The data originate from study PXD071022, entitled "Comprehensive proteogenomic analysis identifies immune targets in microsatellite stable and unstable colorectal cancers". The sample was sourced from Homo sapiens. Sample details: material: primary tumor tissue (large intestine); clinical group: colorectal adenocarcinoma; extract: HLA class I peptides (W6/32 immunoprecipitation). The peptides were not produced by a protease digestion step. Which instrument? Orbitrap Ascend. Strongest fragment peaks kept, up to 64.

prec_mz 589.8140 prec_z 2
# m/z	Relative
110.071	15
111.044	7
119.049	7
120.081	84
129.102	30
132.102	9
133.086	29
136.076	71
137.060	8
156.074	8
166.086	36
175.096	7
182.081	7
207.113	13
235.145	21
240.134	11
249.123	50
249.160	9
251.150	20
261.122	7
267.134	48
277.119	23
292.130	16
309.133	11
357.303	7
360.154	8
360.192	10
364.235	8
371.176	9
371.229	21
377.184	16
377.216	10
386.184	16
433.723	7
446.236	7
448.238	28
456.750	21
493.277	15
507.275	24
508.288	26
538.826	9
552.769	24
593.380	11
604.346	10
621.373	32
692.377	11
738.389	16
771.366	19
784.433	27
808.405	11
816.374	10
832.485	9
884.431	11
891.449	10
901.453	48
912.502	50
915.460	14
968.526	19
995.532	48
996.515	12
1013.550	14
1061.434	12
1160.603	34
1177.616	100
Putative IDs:
  KEIHLYQTF, 99%
Mods: none
Precursor mass error: +0.2 ppm
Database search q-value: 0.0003
Source protein: Cytokine receptor common subunit gamma (IL2RG, P31785)
Species: Homo sapiens
Precursor neutral mass: 1177.613 Da
Order not fixed by the main ion series: K1-I3
Matched peaks: 166.086 [y(1)], 267.134 [y(2)], 808.405 [y(6)], 371.229 [b(3)], 508.288 [b(4)], 621.373 [b(5)], 784.433 [b(6)], 912.502 [b(7)], 456.750 [b(7) 2+], 1013.550 [b(8)], 507.275 [b(8) 2+], 249.123 [y(2)-H2O], 377.184 [y(3)-H2O], 240.134 [b(2)-H2O], 604.346 [b(5)-NH3], 448.238 [b(7)-NH3 2+], 995.532 [b(8)-H2O], 996.515 [b(8)-NH3], 593.380 [a(5)], 251.150 [int IH], 292.130 [int YQ], 364.235 [int IHL], 493.277 [int EIHL], 110.071 [H immonium], 120.081 [F immonium], 136.076 [Y immonium]